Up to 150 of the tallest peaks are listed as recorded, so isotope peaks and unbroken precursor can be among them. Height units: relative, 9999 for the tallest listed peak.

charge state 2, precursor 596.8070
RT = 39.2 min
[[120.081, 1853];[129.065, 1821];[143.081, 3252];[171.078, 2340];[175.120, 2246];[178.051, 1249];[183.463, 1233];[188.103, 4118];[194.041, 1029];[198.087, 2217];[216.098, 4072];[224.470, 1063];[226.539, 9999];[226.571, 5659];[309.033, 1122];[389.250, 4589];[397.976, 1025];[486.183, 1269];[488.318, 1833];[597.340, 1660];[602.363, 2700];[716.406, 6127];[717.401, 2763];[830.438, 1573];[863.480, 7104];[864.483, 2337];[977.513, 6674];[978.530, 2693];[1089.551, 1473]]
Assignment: NTNFNNVTLR, confident
Mods: none
Formula: C50H81N17O17
Monoisotopic mass: 1191.5996 Da
Cleavages seen: 7 of 9
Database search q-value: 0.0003
Protein match: Fibronectin type III domain-containing protein (Ferpe_0089, H9U9Q8)
Organism: Fervidobacterium pennivorans
Order not shown by the fragments: N1-T2, T8-L9
Peak annotations: 120.081 -> immonium F, 175.120 -> y1, 188.103 -> a2, 198.087 -> b2-H2O, 216.098 -> b2, 389.250 -> y3, 488.318 -> y4, 602.363 -> y5, 716.406 -> y6, 863.480 -> y7, 864.483 -> y7 iso1, 977.513 -> y8

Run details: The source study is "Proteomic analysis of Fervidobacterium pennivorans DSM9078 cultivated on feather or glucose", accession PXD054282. The sample analysed here came from Fervidobacterium pennivorans DSM 9078. Proteins were extracted by bead-beating, briefly run into SDS-PAGE as a single band, alkylated and digested with trypsin. Peptides were analysed on an Orbitrap Exploris 480 in data-dependent mode and quantified by spectral counting. Recorded for this sample: strain: DSM 9078; genome: CP003260. The peptides come from proteins digested with trypsin. The spectra were recorded on Orbitrap Exploris 480.